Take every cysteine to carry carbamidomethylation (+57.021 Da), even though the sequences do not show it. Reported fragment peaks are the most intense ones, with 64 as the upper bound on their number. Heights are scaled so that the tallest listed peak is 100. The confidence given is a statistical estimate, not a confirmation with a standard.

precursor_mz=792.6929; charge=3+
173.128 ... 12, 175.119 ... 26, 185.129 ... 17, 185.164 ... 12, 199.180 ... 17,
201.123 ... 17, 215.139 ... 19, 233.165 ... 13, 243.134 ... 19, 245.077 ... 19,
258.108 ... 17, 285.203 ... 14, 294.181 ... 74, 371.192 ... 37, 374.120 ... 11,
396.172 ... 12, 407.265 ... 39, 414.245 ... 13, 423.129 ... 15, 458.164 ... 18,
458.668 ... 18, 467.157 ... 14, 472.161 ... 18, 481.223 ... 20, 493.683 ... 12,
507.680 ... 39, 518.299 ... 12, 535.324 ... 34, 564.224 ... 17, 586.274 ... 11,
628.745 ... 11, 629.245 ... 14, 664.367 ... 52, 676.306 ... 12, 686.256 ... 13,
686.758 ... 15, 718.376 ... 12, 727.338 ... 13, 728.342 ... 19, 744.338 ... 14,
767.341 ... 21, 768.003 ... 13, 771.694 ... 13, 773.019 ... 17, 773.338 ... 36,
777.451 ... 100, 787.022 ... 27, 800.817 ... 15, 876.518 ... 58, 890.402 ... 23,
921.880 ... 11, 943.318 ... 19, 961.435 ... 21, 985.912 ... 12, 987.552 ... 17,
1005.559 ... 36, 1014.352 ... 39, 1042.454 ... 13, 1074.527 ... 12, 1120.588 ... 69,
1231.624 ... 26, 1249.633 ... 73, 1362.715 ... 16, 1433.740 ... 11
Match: KREM(+15.99)DDVAIEDEVLEQLFK with an iron(III) ion in place of three protons (+52.911 Da); the site is not settled [90%]
Measured neutral mass: 2375.057 Da
Marked peaks:
185.129  int(AI)
215.139  int(IE-CO)
243.134  int(IE)
245.077  int(ED)
258.108  int(EQ)
285.203  b2
294.181  y2
371.192  int(LEQ)
374.120  int(EDE)
407.265  y3
414.245  b3
472.161  b7^2+
507.680  b8^2+
518.299  y4-NH3
535.324  y4
564.224  b9^2+
628.745  b10^2+
629.245  b10^2+ isotope
664.367  y5
676.306  b5
686.256  b11^2+
686.758  b11^2+ isotope
777.451  y6
787.022  precursor-NH3^3+
876.518  y7
943.318  b7
987.552  y8-H2O
1005.559  y8
1014.352  b8
1120.588  y9
1231.624  y10-H2O
1249.633  y10
1362.715  y11
1433.740  y12

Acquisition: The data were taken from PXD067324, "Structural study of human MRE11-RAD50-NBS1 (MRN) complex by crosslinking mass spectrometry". The biological material was derived from Homo sapiens. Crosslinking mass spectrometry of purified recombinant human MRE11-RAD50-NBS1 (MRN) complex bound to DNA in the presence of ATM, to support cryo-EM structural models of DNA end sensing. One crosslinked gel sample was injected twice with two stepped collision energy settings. Sample conditions: material: purified recombinant MRN complex with ATM and DNA; strain: Expi293F (expression host); treatment: BS3 crosslinking with 80 bp dsDNA, ATP and ATM; extract: in-gel trypsin digest. Protease for the digest: trypsin. Acquisition was done on Orbitrap Exploris 480. Fragments with a clear isotope pattern were recalculated as singly charged ions.